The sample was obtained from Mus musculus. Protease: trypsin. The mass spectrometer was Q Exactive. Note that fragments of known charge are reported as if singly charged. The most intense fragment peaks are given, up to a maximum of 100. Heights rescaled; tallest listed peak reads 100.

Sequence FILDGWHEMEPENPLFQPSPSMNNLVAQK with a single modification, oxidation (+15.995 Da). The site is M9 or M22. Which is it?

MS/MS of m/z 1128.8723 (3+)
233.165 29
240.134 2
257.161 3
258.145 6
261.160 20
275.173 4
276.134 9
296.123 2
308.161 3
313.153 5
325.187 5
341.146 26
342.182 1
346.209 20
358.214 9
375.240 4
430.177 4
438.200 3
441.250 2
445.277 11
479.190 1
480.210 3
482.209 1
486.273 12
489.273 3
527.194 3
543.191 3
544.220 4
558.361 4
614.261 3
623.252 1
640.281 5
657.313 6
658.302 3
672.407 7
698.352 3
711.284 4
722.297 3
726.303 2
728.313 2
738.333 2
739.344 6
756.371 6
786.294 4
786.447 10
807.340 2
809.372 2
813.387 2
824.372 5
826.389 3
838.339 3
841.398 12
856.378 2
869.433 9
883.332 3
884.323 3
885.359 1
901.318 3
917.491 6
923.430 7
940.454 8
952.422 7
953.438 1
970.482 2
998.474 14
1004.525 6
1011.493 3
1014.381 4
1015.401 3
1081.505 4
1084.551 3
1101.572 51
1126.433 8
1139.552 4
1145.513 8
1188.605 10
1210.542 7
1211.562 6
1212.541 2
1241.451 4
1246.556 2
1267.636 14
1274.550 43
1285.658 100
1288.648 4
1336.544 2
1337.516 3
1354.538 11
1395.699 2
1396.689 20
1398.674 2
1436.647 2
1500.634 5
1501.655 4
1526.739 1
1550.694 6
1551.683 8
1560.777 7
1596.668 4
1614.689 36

M9 bears the modification, and the peptide is FILDGWHEM(ox)EPENPLFQPSPSMNNLVAQK. Judged by y10 at 1101.572, b10 at 1274.550 and y12 at 1285.658, the fit is to M9 and not to M22.

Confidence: 99%
Assigned peaks:
  233.17 a2
  257.16 y2-H2O
  258.15 y2-NH3
  261.16 b2
  275.17 y2
  276.13 FQ internal
  313.15 QPS internal
  325.19 NPL internal
  341.15 PEN internal
  346.21 y3
  358.21 PLF internal
  430.18 PSMN internal
  438.20 PENP internal
  441.25 NNLV internal
  445.28 y4
  486.27 PLFQ internal
  489.27 b4
  543.19 HEM(ox)E internal
  544.22 PSMNN internal
  558.36 y5
  614.26 PSPSMN internal
  672.41 y6
  698.35 y13-H2O++
  786.45 y7
  856.38 b14++
  869.43 b7
  917.49 y8
  970.48 a8
  998.47 b8
  1004.53 y9
  1081.51 b9-CH4SO
  1084.55 y10-NH3
  1101.57 y10
  1145.51 b9
  1188.61 y11
  1246.56 a10
  1267.64 y12-H2O
  1274.55 b10
  1285.66 y12
  1395.70 y13-H2O
  1396.69 y13-NH3
  1436.65 b12-CH4SO
  1500.63 b12
  1550.69 b13-CH4SO
  1560.78 y14
  1596.67 b13-H2O
  1614.69 b13